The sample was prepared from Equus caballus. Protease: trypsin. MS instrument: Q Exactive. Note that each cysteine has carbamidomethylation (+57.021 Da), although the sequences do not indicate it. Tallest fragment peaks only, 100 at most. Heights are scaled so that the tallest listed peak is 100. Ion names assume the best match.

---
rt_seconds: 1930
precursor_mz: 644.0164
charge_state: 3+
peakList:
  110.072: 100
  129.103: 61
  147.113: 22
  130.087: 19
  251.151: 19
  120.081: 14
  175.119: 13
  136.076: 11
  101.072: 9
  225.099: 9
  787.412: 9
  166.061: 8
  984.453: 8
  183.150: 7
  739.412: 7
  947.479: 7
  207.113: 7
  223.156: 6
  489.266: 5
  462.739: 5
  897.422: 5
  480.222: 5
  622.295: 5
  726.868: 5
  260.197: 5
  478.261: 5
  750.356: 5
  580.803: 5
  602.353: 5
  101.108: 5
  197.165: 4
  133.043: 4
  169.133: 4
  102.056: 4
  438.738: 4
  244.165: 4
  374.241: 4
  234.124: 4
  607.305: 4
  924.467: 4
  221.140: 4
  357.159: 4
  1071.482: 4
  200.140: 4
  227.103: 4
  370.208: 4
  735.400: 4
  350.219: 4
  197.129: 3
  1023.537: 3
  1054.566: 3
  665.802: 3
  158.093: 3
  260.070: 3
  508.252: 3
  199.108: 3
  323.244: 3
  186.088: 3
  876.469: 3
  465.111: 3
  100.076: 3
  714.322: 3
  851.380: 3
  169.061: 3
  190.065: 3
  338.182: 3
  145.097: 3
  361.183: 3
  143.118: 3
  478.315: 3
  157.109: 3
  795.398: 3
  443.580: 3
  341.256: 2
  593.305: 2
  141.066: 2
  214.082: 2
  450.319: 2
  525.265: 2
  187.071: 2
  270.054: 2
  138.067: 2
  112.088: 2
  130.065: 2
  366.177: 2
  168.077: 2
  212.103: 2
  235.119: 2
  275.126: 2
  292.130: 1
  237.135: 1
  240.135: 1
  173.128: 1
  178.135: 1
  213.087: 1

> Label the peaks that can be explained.
y(1): 147.113
y(2): 260.197
y(3): 374.241
y(4): 489.266
y(5): 602.353
y(6): 739.412
y(6)^2: 370.208
y(7): 876.469
y(7)^2: 438.738
y(13)^2: 726.868
y(14)^2: 795.398
b(3): 341.256
b(4): 478.315
b(10): 1054.566
y(1)-H2O: 129.103
y(1)-NH3: 130.087
b(3)-H2O: 323.244
a(1): 101.108
a(4): 450.319
int(SFG): 292.130
int(LHS): 338.182
int(VLH): 350.219
int(HLD): 366.177
int(HLDN): 480.222
immonium E: 102.056
immonium H: 110.072
immonium F: 120.081

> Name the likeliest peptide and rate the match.
KVLHSFGEGVHHLDNLK, near certain, 99%